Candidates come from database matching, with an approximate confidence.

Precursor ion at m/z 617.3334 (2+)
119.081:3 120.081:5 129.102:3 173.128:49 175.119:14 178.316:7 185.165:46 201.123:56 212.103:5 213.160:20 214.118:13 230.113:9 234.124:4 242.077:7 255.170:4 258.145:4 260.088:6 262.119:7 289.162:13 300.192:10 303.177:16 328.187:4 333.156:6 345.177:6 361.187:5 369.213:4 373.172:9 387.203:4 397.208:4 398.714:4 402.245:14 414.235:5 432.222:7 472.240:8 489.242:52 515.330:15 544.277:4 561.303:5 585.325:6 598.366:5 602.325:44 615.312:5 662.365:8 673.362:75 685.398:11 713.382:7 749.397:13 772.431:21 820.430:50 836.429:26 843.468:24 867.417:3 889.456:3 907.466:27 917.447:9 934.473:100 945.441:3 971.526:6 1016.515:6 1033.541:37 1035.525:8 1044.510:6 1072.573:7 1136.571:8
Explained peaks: 120.081 imm. F | 173.128 a2 | 175.119 y1 | 201.123 b2 | 214.118 VN internal | 234.124 NF-CO internal | 262.119 NF internal | 300.192 b3 | 303.177 y2 | 333.156 NFA internal | 361.187 VNF internal | 397.208 b4-NH3 | 414.235 b4 | 432.222 y3 | 489.242 y4 | 544.277 b5-NH3 | 561.303 b5 | 602.325 y5 | 615.312 b6-NH3 | 673.362 y6 | 820.430 y7 | 917.447 y8-NH3 | 934.473 y8 | 1016.515 y9-NH3 | 1033.541 y9
Best hit: SLVNFAIGEQR
Confidence: confident, 99%
Calculated mass: 1232.6513 Da | Precursor mass error: +0.7 ppm | Intensity explained: 60% | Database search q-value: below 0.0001
Looks chimeric with: VLDSGLQTQASSM[Oxidation]LLNR [z=3] - 213.160 b2 | 289.162 y2 | 328.187 b3 | 402.245 y3 | 472.240 b5 | 515.330 y4 | 585.325 b6 | 662.365 y5 | 713.382 b7 | 749.397 y6 | 836.429 y7 | 907.466 y8 | 1035.525 y9 | 1136.571 y10

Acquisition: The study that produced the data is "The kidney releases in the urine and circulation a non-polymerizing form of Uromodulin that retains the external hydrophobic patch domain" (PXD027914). Conditions of this sample: organism: Homo sapiens; method: Orbitrap Fusion Lumos, trypsin digest, EThcD. Enzyme: trypsin. Fragmentation by HCD.